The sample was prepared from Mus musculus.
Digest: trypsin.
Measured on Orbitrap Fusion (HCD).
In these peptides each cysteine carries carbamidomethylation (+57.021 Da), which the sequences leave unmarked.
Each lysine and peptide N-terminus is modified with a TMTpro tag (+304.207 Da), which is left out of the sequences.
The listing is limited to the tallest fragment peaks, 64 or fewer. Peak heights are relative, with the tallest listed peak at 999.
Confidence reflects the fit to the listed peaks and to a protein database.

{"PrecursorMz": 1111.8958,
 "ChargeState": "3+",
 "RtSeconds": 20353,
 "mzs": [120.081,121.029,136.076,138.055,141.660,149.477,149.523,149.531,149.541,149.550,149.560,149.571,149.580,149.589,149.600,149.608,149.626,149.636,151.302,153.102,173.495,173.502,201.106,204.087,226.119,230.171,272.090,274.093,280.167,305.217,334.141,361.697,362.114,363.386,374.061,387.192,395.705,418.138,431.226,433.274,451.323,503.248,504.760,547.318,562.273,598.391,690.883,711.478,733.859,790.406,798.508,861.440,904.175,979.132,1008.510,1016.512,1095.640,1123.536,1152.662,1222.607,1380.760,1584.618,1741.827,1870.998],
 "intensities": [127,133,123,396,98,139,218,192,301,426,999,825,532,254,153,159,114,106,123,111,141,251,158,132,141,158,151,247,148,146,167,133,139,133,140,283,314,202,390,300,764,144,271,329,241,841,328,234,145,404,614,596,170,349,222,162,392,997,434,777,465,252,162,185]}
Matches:
  QNQDAFDVIITDSSDPMGPAESLFK (firm)
Modifications: only the fixed ones
Precursor mass error: -2.3 ppm
Explained intensity: 44%
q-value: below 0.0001
Source protein: Spermidine synthase (Srm, Q64674)
Protein positions: 162-186
Measured neutral mass: 3332.666 Da
Order not fixed by the main ion series: Q3-D4, I9-D15, P16-M17, P19-E21
Assignments: 120.081 F immonium, 226.119 internal-GPA, 305.217 whole tag, 334.141 internal-DAF, 433.274 b1, 451.323 y1, 547.318 b2, 598.391 y2, 690.883 y10^2+, 711.478 y3, 790.406 b4, 798.508 y4, 861.440 b5, 1008.510 b6, 1095.640 y7, 1123.536 b7, 1152.662 y8, 1222.607 b8, 1380.760 y10